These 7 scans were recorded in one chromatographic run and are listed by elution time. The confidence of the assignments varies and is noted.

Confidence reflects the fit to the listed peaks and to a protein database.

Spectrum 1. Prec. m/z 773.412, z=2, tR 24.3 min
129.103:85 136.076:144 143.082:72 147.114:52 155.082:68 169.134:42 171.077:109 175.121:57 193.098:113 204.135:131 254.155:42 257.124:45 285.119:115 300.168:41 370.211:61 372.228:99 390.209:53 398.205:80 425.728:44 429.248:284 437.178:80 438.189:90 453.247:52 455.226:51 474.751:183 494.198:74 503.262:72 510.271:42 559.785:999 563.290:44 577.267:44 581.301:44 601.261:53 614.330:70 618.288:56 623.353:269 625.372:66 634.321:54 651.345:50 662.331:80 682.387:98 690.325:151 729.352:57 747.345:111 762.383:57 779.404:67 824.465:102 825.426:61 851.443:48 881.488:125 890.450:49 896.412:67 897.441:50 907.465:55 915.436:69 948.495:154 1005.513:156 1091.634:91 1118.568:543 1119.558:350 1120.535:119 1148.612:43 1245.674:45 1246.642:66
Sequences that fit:
1. EGNPGPLGPIGP[Oxidation]P[Oxidation]GVR (confidence 0.60)
2. EGNPGPLGP[Oxidation]IGPP[Oxidation]GVR (confidence 0.05)
Localization is not certain.
Explained peaks (first sequence):
175.12 y1
437.18 b5-18
614.33 y6
623.35 y13(2+)
824.47 y8
881.49 y9
1091.63 y11

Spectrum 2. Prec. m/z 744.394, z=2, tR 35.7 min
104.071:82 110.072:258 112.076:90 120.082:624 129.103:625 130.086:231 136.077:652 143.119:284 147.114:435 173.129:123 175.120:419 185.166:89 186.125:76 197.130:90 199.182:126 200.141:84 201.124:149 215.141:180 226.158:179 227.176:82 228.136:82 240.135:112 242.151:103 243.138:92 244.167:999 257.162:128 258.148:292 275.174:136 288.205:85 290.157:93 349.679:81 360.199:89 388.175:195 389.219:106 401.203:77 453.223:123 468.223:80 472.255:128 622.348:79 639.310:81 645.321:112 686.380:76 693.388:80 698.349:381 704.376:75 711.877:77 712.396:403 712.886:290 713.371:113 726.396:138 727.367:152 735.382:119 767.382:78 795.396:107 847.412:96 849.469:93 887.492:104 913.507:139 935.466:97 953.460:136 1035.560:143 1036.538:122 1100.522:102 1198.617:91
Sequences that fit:
1. M[Oxidation]K[Methyl]YWGVASFLQK (confidence 0.90)
Explained peaks:
120.08 imm F
129.10 y1-18
130.09 y1-17
136.08 imm Y
147.11 y1
228.14 internal-GVA
257.16 y2-18
258.15 y2-17
275.17 y2
290.16 b2
389.22 b3-64
453.22 b3
468.22 b8-18(2+)
622.35 y5
693.39 y6
712.40 p-64(2+)
735.38 p-18(2+)
795.40 b6
849.47 y8
953.46 b8
1035.56 y9
1100.52 b9
1198.62 y10

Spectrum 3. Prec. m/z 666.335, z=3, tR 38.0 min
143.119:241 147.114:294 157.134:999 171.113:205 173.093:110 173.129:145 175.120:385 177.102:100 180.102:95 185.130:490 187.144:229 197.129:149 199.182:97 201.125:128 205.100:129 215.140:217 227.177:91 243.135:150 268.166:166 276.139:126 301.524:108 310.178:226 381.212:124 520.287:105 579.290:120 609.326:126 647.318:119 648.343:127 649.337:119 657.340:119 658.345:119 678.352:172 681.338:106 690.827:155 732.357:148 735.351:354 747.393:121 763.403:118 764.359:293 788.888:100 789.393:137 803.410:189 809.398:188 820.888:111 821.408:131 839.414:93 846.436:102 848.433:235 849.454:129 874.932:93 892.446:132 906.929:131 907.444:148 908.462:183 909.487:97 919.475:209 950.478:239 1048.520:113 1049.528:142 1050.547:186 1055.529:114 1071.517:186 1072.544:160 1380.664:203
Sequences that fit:
1. AIATLM[Oxidation]SDEVFH[Carbamidomethyl]DIAYK (confidence 0.90)
Explained peaks:
147.11 y1
157.13 a2
185.13 b2
310.18 y2
381.21 y3
609.33 y5
647.32 y10(2+)
690.83 y11(2+)
764.36 y12(2+)
788.89 y13-64(2+)
789.39 y13-64(2+)+i
803.41 y6
820.89 y13(2+)
874.93 y15-64(2+)
906.93 y15(2+)
950.48 y7
1049.53 y8
1380.66 y11

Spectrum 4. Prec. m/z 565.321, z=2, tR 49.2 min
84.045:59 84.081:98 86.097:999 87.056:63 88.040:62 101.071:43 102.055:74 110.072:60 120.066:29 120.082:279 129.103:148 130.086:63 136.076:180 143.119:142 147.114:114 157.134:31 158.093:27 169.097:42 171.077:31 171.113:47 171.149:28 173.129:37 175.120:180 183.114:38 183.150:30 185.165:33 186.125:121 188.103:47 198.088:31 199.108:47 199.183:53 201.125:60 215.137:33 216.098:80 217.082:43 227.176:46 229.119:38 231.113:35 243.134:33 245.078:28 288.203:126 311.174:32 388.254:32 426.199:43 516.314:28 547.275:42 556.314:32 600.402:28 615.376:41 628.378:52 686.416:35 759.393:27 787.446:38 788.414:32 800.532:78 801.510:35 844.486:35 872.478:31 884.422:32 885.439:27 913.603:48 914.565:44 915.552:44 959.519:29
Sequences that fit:
1. [Formyl]-GLSGTAVLDLR (confidence 0.65)
2. GLS[Formyl]GTAVLDLR (confidence 0.20)
3. GLSGT[Formyl]AVLDLR (confidence 0.10)
Localization is not certain.
Explained peaks (first sequence):
86.10 imm L/I
88.04 imm D
158.09 y1-17
171.11 a2
175.12 y1
199.11 b2
288.20 y2
426.20 b5-18
516.31 y4
556.31 p-18(2+)
615.38 y5
686.42 y6
844.49 y8

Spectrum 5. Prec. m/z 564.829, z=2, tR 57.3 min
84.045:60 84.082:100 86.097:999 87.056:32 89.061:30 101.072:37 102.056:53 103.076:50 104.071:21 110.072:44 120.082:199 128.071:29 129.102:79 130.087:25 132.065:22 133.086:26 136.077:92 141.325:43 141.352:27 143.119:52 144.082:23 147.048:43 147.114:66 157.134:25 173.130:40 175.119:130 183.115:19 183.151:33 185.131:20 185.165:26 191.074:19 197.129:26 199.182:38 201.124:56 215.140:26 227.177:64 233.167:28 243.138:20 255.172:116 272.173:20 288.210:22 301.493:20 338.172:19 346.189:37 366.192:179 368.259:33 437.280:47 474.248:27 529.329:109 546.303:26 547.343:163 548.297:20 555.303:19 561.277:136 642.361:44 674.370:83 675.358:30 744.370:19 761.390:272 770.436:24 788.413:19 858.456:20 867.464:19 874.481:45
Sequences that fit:
1. [Formyl]-LLISLSQGNR (confidence 0.90)
Explained peaks:
84.05 imm Q-17
86.10 imm L/I
87.06 imm N
101.07 imm Q
173.13 internal-IS-28
175.12 y1
183.12 internal-IS-18
201.12 internal-IS
227.18 a2
255.17 b2
346.19 y3
368.26 b3
437.28 b4-18
474.25 y4
561.28 y5
674.37 y6
744.37 y7-17
761.39 y7
874.48 y8

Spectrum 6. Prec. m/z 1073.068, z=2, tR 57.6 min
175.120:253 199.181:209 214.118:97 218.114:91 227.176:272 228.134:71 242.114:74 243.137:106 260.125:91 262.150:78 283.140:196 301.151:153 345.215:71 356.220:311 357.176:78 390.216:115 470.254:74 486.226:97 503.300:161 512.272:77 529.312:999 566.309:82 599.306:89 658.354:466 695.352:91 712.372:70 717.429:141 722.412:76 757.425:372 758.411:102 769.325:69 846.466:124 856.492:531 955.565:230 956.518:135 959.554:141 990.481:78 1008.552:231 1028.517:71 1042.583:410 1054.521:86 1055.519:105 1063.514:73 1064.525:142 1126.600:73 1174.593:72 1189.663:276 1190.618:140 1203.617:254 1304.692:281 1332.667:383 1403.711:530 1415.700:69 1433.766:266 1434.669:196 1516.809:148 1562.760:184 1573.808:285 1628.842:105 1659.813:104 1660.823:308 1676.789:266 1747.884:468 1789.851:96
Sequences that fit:
1. ILELNQ[Deamidated]EDFSVVVEPGVTR (confidence 0.85)
2. ILELN[Deamidated]QEDFSVVVEPGVTR (confidence 0.10)
Localization is not certain.
Explained peaks (first sequence):
175.12 y1
199.18 a2
227.18 b2
228.13 internal-LN
243.14 internal-LE
356.22 b3
357.18 internal-ELN
529.31 y5
658.35 y6
757.43 y7
856.49 y8
955.57 y9
1189.66 y11
1304.69 y12

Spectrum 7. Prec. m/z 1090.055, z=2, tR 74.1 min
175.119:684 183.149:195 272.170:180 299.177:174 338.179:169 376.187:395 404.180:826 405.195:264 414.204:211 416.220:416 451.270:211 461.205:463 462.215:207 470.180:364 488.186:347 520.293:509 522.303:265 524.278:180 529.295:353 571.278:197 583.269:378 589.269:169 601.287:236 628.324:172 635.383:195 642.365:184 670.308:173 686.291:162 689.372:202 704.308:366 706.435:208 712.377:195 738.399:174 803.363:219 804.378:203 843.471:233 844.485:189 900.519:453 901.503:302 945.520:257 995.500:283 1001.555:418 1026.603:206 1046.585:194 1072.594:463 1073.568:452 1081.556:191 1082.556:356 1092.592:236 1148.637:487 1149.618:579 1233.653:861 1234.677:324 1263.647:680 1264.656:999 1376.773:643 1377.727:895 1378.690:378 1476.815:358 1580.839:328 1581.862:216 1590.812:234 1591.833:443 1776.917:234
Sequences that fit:
1. [Formyl]-FDLGQDVIDFTGHALALYR (confidence 0.90)
Explained peaks:
175.12 y1
338.18 y2
376.19 a3
404.18 b3
451.27 y3
461.21 b4
522.30 y4
589.27 b5
635.38 y5
686.29 b6-18
706.44 y6
738.40 y13(2+)
803.36 b7
843.47 y7
900.52 y8
1001.56 y9
1148.64 y10
1263.65 y11
1264.66 y11+i
1590.81 y14

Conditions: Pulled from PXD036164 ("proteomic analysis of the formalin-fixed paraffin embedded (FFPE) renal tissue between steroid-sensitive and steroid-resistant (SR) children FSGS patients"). Sample from Homo sapiens. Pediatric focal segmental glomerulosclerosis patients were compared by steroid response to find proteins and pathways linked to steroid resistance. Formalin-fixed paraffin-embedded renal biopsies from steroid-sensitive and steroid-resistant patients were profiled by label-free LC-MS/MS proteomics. The proteins had been digested by trypsin. Spectra were recorded on Q Exactive HF using HCD fragmentation.